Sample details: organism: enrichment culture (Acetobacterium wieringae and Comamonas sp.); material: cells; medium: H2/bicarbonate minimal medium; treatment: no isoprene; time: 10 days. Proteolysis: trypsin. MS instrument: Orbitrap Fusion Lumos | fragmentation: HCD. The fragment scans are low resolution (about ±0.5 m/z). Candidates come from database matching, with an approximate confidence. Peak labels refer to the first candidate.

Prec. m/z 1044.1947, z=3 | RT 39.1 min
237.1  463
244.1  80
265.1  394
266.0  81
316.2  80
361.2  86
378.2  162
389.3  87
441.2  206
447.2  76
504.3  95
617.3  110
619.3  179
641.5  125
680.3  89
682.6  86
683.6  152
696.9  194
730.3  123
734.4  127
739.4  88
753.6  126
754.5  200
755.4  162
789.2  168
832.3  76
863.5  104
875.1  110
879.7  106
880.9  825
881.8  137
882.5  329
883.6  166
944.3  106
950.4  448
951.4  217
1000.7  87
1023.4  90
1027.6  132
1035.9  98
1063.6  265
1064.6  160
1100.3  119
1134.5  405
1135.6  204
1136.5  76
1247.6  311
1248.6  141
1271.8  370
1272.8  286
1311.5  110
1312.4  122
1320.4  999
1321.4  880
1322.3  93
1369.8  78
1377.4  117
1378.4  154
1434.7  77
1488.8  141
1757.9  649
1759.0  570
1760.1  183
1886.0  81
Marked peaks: 389.3 is y3 | 504.3 is y4 | 619.3 is y5 | 734.4 is y6 | 863.5 is y7 | 950.4 is y8 | 1063.6 is y9 | 1134.5 is y10 | 1247.6 is y11 | 1488.8 is y13 | 1757.9 is y16 | 879.7 is y16 2+ | 1886.0 is y17 | 1100.3 is y20 2+ | 1271.8 is y23 2+ | 1320.4 is y24 2+ | 880.9 is y24 3+ | 1377.4 is y25 2+ | 265.1 is b2 | 378.2 is b3 | 361.2 is b3-NH3 | 237.1 is a2 | 951.4 is y8 isotope | 1064.6 is y9 isotope | 1135.6 is y10 isotope | 1248.6 is y11 isotope | 1759.0 is y16 isotope
Proposed sequence: TYLNPPMDTVLKPGDQIIAISEDDDTIR
How sure: 99%
Not ruled out: none found
Chemical formula: C136H220N34O48S
Precursor error: +2.6 ppm
Explained intensity: 59%
Backbone bonds with an ion: 17 of 27
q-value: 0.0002